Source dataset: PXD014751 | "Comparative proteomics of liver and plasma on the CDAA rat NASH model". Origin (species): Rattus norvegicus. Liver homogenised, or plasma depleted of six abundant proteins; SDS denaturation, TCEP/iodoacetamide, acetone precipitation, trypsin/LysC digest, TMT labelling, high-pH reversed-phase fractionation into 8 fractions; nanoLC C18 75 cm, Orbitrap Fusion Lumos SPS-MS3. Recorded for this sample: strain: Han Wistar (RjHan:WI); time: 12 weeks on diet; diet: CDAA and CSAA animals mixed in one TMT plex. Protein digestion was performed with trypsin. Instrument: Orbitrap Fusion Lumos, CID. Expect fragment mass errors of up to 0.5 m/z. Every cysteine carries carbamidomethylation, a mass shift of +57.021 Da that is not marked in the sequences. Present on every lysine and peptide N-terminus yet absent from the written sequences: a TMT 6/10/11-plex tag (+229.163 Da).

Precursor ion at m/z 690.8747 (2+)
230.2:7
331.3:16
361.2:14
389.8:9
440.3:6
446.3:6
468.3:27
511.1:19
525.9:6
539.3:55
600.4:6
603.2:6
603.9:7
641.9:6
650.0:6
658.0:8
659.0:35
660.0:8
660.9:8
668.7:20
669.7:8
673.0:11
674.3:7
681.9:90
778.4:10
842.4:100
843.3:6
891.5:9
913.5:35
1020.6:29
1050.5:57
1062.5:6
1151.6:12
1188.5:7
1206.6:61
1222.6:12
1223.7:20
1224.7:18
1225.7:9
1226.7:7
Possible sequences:
1. THAPAALEADR [99%]
PTMs: only the fixed ones
Molecular formula: C56[13C]4H98N17[15N]O19
Precursor error: -0.8 ppm
Share of listed intensity explained: 71%
Precursor neutral mass: 1379.735 Da
Identified fragments: [(331.3, "b1"), (361.2, "y3"), (389.8, "b6²⁺"), (440.3, "a2"), (446.3, "b7²⁺"), (468.3, "b2"), (525.9, "y10²⁺"), (539.3, "b3"), (603.2, "y5"), (603.9, "b10²⁺"), (674.3, "y6"), (681.9, "p-H2O²⁺"), (778.4, "b6"), (842.4, "y8"), (843.3, "y8 M+1"), (891.5, "b7"), (913.5, "y9"), (1020.6, "b8"), (1050.5, "y10"), (1188.5, "b10-H2O"), (1206.6, "b10")]